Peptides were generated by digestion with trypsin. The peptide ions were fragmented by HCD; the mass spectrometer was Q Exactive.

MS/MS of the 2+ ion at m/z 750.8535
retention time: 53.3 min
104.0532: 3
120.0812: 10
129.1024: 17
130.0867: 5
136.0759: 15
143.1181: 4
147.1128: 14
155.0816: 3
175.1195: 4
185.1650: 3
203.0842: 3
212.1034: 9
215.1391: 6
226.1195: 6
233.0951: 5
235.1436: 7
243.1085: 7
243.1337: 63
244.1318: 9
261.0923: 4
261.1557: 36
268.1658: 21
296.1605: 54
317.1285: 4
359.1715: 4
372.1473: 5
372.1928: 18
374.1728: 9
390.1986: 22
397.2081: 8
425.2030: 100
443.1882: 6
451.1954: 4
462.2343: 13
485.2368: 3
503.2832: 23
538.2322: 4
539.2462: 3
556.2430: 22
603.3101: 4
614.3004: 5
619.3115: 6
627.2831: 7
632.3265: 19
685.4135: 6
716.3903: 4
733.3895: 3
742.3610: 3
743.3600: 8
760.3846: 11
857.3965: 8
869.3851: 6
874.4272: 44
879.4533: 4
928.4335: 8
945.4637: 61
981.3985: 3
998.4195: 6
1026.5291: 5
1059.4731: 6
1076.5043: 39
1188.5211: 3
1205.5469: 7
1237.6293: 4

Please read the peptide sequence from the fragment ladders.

Precursor: m/z 750.8535; charge: 2+; neutral mass: 1499.692 Da.

Start at 19.018 (water plus a proton) and follow the y series from the C-terminus:
y1 147.1128: +128.0950 = K
y2 261.1557: +114.0429 = N
y3 390.1986: +129.0429 = E
y4 503.2832: +113.0846 = L/I
y5 632.3265: +129.0433 = E
y6 760.3846: +128.0581 = Q
y7 874.4272: +114.0426 = N
y8 945.4637: +71.0365 = A
y9 1076.5043: +131.0406 = M
y10 1205.5469: +129.0426 = E
From the last y ion up to MH+: 295.15 = a stretch that the mass alone does not identify

b series, read from the N-terminus, beginning at a proton (1.007):
b ion 296.1605: +295.1532 = a stretch that the mass alone does not identify
b ion 425.2030: +129.0425 = E
b ion 556.2430: +131.0400 = M
b ion 627.2831: +71.0401 = A
b ion 869.3851: +242.1020 = a gap (could be N + Q, in either order)
b ion 998.4195: +129.0344 = E

What the steps support is [295.1532 Da]EMANQELENK; they leave the rest open. I and L are not distinguished.

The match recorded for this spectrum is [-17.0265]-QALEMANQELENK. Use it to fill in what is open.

[-17.0265]-QAL accounts for the 295.1532 gap (calc. 295.153).
Total: 1499.693 Da calculated, 1499.692 Da from the precursor.

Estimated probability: 99%
Matched peaks:
147.1128,y1
261.1557,y2
390.1986,y3
503.2832,y4
632.3265,y5
760.3846,y6
874.4272,y7
945.4637,y8
1076.5043,y9
1205.5469,y10
296.1605,b3
425.2030,b4
556.2430,b5
627.2831,b6
869.3851,b8
998.4195,b9
129.1024,y1-H2O
130.0867,y1-NH3
244.1318,y2-NH3
743.3600,y6-NH3
857.3965,y7-NH3
928.4335,y8-NH3
1059.4731,y9-NH3
1188.5211,y10-NH3
538.2322,b5-H2O
981.3985,b9-NH3
155.0816,a2
268.1658,a3
397.2081,a4
203.0842,int. MA
215.1391,int. LE-CO
233.0951,int. EM-CO
243.1085,int. NQ
243.1337,int. LE
261.0923,int. EM
317.1285,int. MAN
374.1728,int. LEM
443.1882,int. ANQE
485.2368,int. NQEL
104.0532,M immonium